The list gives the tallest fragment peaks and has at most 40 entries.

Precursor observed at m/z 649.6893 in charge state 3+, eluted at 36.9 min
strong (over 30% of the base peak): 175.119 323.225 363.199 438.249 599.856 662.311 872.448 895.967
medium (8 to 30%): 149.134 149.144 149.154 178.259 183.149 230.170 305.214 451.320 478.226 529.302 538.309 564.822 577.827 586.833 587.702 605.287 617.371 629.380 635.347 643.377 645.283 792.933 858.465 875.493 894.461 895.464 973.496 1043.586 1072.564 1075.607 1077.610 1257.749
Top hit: (+304.21)-GRIEDVTPIPSDSTR
Confidence: secure
Modifications: a TMTpro tag on the N-terminus | Cleavages seen: 8 of 14 | From protein: Small ribosomal subunit protein uS11 (Rps14, P62264) | Taxon: Mus musculus | Neutral mass: 1946.046 Da | Cleavage: one end was not made by the enzyme | Order taken from the database: G1-D5, P10-S11, S13-T14
Fragment assignments: 363.199 = y3, 438.249 = b5++, 662.311 = y6, 872.448 = y8, 175.119 = y1, 1072.564 = y10, 643.377 = b9++, 478.226 = y4, 538.309 = b7++, 858.465 = b5-NH3, 792.933 = b12++, 645.283 = y6-NH3, 586.833 = b8++, 1075.607 = b7, 875.493 = b5, 973.496 = y9, 529.302 = b7-H2O++, 305.214 = whole tag, 577.827 = b8-H2O++

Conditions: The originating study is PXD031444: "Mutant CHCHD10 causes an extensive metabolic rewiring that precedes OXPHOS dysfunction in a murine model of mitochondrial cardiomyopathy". The biological material was derived from Mus musculus. Recorded for this sample: material: heart. Enzymatic digestion was performed using trypsin. Instrument: Orbitrap Fusion Lumos (fragmentation by HCD).